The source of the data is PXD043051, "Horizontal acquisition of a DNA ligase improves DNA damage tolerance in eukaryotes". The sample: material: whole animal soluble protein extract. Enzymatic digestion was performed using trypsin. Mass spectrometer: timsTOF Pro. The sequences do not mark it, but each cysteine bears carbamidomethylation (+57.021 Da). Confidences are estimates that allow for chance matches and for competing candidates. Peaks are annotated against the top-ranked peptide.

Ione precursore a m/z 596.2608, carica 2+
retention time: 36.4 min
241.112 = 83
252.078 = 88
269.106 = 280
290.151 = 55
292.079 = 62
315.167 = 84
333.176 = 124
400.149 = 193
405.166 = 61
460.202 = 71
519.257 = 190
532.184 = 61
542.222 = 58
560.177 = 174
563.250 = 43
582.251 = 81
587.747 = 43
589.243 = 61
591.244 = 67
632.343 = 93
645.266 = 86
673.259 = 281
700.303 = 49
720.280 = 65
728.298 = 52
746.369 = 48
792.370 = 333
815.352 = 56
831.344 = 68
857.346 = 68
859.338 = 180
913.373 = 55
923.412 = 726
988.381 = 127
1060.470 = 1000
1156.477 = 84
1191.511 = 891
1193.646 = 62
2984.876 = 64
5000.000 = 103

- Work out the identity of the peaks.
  {"y3+": 333.176, "y4+": 519.257, "y5+": 632.343, "y6+": 792.370, "y7+": 923.412, "y8+": 1060.470, "b2+": 269.106, "b3+": 400.149, "b4+": 560.177, "b5+": 673.259, "b6+": 859.338, "b7+": 988.381, "y3-H2O+": 315.167, "a2+": 241.112, "a4+": 532.184, "a5+": 645.266, "a6+": 831.344, "parent-NH3++": 587.747, "parent+": 1191.511, "internal-MC": 292.079, "internal-CLW": 460.202, "internal-HMCL": 542.222, "internal-CLWE": 589.243, "internal-MCLW": 591.244}

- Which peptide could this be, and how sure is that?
  MHMCLWEGK
Conf.: 0.99
Could also be: nothing close

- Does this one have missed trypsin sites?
  No, none.

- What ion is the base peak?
  What appears at m/z 1060.470 is y8+, namely the last 8 residues (HMCLWEGK), charge 1+.

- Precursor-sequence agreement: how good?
  The error is +3.0 ppm relative to the theoretical m/z of 596.2590.